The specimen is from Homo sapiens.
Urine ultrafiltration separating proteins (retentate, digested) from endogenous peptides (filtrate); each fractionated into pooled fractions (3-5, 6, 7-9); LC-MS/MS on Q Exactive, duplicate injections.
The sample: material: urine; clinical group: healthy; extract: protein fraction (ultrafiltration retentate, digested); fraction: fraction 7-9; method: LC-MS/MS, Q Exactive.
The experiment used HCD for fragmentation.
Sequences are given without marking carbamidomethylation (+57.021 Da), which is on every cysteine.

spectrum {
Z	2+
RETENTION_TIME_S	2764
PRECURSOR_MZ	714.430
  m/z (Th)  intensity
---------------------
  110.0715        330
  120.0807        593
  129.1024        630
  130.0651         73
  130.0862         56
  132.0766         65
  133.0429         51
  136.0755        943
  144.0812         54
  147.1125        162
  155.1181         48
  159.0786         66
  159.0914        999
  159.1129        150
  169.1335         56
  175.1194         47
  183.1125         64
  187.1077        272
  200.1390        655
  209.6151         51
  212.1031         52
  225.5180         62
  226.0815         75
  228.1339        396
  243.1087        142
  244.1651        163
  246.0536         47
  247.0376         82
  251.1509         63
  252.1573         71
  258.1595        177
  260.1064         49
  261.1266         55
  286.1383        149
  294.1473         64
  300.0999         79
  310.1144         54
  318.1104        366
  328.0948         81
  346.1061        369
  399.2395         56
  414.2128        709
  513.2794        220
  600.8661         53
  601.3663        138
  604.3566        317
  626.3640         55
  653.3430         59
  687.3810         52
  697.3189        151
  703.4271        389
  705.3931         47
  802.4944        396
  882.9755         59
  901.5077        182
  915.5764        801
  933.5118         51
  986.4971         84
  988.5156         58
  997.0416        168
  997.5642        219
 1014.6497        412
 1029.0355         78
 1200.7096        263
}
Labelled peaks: y1 147.1125, y2 244.1651, y5 604.3566, y6 703.4271, y7 802.4944, y8 915.5764, y9 1014.6497, y10++ 600.8661, b2 228.1339, b3 414.2128, b4 513.2794, b5 626.3640, y1-H2O 129.1024, y1-NH3 130.0862, a2 200.1390, int(LWV) 399.2395, imm(F) 120.0807, imm(W) 159.0914
Candidate sequences:
#1 NLWVLVVGRFPK	firm
PTMs: none
Chemical formula: C70H110N18O14
Bond coverage: 8 of 11
Source protein: Carboxypeptidase M (CPM, P14384)
Protein positions: 56-67
Neutral mass: 1426.845 Da
Order not shown by the fragments: N1-L2, G8-F10